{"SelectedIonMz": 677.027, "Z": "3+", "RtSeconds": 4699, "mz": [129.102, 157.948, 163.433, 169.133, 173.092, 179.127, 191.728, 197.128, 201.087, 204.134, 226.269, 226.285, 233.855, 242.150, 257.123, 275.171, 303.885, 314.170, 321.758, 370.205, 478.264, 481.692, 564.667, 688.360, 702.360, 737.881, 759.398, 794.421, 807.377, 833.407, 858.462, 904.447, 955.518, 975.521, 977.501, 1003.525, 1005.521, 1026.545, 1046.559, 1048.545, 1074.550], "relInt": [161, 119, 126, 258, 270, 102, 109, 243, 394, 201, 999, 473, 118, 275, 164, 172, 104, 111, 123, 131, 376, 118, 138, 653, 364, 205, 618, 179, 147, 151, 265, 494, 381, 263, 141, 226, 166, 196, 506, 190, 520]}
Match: none found
Neutral mass: 2028.059 Da

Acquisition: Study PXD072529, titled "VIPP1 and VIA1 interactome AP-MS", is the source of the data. The study covers Synechocystis sp. PCC 6803 and Chlamydomonas reinhardtii. The sample: extract: co-immunoprecipitation eluate, in-gel trypsin digest. The digestion used trypsin. Ion dissociation was performed by HCD.